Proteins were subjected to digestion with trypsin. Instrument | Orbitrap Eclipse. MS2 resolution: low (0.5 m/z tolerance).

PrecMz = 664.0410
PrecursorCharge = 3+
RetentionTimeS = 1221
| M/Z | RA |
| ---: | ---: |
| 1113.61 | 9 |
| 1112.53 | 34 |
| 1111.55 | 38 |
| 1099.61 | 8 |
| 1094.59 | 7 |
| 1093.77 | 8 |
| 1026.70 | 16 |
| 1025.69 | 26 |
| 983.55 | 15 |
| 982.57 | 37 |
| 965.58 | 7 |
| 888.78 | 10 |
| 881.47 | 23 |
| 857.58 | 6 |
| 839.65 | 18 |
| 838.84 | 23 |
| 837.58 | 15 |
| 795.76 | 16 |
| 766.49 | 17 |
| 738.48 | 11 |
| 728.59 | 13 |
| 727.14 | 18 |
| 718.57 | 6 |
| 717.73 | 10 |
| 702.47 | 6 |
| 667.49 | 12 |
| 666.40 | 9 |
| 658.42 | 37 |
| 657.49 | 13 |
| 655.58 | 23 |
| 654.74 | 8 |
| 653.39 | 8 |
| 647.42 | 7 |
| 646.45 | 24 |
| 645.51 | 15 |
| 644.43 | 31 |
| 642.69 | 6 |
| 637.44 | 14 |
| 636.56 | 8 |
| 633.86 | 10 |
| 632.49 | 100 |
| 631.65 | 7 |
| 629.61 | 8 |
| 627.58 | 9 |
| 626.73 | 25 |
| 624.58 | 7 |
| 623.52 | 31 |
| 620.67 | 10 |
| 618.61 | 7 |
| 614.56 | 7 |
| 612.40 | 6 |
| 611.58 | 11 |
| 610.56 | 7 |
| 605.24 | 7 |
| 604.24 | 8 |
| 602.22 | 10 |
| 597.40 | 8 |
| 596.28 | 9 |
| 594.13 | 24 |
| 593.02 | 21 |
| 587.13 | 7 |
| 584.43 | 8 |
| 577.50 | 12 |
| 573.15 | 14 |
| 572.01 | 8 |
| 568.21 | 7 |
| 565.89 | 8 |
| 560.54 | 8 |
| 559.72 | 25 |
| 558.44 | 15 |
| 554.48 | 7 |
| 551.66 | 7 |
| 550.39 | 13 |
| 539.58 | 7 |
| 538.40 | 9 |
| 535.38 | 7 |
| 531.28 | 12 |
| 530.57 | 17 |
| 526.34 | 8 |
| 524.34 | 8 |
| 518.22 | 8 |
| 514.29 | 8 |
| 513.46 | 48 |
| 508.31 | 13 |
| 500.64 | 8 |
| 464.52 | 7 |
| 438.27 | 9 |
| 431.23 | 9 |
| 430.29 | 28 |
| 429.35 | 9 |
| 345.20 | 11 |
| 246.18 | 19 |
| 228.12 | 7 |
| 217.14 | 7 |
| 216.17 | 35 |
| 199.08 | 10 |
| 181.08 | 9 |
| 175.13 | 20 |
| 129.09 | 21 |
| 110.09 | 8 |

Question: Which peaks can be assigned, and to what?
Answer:
175.13	y1
430.29	y4
558.44	y5
657.49	y6
728.59	y7
857.58	y8
429.35	y8^2
1025.69	y10
513.46	y10^2
577.50	y11^2
727.14	y14^2
795.76	y15^2
838.84	y16^2
888.78	y17^2
538.40	b5
738.48	b7
837.58	b8
965.58	b9
626.73	y18^3 or y12^2
667.49	b6 or b13^2
658.42	precursor-H2O^3
110.09	imm(H)
431.23	y4 iso1
1026.70	y10 iso1

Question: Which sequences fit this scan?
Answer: LTVSHEAVKPAEAVKPASR [confident]

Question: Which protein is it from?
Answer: ER membrane protein complex subunit 7 beta-sandwich domain-containing protein (TGME49_243390, S8F3U7), residues 169 to 187.